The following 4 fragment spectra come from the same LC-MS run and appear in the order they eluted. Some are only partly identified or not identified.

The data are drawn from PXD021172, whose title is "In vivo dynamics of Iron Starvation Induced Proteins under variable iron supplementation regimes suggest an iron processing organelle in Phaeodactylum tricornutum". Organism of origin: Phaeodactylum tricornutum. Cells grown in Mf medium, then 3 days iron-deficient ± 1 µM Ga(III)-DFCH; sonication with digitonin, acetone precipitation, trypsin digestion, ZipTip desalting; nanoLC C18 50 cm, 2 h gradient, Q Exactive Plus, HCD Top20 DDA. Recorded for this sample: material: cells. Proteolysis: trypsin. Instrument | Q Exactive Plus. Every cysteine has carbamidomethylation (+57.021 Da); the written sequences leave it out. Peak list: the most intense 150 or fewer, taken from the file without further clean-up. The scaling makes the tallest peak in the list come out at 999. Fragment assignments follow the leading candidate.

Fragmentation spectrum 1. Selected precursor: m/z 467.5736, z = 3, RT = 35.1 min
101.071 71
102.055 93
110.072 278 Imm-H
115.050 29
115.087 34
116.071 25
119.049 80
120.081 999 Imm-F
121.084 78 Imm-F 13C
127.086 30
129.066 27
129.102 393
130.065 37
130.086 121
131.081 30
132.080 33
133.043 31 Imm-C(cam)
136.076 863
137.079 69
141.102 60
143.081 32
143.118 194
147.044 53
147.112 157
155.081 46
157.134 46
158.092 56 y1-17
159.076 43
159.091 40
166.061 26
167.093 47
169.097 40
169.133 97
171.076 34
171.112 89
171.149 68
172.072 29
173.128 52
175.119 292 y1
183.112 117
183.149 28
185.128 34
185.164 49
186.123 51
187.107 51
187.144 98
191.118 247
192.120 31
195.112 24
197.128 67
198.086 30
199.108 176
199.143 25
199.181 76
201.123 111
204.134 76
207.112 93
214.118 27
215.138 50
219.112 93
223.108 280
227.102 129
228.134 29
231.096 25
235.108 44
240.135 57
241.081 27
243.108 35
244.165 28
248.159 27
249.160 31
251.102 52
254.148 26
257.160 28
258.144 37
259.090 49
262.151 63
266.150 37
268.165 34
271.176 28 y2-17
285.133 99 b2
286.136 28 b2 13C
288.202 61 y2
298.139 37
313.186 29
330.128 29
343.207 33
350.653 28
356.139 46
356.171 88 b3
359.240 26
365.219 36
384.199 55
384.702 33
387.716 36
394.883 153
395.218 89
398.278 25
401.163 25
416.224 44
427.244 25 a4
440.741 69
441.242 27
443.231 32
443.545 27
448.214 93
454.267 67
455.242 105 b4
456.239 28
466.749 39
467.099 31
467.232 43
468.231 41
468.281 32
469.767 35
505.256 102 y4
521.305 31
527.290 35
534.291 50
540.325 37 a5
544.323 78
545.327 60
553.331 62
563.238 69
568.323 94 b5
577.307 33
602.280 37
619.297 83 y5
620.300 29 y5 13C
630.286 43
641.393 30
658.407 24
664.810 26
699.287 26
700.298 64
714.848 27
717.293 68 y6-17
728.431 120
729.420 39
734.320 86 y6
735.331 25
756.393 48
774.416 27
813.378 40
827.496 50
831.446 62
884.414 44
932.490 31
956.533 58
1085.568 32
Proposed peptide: FHAVLVDNGCLR
Certainty: probable
Mods: only the fixed ones
Intensity explained: 24%
Cleavages seen: 9 of 11
Protein: GMP synthase [glutamine-hydrolyzing] (PHATRDRAFT_27735, B7G0I5)
Protein positions: 265-276

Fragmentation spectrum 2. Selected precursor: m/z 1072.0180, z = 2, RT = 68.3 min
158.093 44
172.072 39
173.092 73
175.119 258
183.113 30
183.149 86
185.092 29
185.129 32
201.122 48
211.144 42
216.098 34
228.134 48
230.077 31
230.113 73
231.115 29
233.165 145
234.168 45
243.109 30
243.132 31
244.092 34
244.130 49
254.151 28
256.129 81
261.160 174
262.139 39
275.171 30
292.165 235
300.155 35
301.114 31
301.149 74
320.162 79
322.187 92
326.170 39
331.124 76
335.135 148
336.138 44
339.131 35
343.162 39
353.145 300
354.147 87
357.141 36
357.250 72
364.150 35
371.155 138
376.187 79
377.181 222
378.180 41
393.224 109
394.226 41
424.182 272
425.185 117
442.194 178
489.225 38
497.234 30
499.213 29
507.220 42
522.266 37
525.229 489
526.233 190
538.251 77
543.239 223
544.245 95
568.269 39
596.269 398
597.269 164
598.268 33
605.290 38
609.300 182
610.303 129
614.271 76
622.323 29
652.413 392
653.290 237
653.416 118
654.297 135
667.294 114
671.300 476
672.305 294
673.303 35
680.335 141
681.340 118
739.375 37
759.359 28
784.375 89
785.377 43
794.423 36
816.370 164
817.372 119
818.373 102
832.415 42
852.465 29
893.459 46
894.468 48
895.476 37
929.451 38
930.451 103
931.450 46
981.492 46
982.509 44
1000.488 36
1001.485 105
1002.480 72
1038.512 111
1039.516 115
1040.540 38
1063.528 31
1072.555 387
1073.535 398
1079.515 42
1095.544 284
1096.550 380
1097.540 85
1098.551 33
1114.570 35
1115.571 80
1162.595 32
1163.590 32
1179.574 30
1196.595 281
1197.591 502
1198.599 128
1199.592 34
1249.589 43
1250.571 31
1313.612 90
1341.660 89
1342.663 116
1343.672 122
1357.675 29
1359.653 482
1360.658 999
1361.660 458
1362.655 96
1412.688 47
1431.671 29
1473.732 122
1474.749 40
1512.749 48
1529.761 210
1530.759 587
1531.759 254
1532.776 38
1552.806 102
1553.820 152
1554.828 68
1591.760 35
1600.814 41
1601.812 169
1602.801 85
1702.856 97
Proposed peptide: none found

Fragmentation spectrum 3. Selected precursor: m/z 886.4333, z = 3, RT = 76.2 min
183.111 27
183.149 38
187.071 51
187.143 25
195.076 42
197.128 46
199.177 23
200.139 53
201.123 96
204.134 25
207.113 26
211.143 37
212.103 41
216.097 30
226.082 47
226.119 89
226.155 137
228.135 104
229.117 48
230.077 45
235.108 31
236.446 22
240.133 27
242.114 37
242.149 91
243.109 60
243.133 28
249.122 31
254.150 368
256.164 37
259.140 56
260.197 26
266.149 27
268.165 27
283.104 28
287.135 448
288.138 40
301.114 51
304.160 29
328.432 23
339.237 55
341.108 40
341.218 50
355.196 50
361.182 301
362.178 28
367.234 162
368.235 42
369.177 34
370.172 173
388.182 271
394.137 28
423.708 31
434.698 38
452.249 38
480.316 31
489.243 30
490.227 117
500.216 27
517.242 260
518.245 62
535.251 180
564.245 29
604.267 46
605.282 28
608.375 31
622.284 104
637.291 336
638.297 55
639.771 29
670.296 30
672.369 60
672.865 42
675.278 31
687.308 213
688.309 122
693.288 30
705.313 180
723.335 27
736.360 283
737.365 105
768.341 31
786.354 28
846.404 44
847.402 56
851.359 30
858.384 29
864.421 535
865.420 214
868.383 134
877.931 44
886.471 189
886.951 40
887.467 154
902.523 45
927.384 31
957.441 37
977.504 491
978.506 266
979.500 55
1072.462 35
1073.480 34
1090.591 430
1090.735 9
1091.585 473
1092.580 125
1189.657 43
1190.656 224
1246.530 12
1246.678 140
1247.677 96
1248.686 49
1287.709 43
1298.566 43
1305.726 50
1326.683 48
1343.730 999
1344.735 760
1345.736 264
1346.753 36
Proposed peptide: no peptide assigned

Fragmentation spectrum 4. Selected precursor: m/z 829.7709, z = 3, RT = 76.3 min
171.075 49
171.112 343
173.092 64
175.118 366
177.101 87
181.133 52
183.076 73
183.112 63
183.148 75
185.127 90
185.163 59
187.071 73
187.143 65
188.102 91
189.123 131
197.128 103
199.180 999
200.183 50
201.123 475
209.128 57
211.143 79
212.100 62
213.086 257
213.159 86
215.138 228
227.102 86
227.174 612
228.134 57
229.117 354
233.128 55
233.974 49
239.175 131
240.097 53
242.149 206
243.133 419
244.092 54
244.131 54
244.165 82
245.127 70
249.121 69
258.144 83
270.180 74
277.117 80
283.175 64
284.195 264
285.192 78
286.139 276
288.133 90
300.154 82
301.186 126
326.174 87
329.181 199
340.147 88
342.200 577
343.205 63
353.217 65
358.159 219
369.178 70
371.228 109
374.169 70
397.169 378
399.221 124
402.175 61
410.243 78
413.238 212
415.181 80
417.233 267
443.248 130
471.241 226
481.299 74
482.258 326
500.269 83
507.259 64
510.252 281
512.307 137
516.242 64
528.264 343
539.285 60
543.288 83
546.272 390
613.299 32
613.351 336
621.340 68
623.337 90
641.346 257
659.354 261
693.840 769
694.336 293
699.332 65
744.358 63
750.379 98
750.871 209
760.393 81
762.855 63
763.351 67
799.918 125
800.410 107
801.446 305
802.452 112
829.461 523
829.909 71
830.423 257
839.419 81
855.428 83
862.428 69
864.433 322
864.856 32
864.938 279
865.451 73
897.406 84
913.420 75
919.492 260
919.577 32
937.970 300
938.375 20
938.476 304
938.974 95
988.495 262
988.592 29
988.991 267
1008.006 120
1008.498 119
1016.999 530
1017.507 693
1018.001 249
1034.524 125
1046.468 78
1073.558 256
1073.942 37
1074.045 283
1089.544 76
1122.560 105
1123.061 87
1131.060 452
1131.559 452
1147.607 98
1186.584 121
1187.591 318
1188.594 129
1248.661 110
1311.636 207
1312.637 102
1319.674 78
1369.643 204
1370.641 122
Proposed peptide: unknown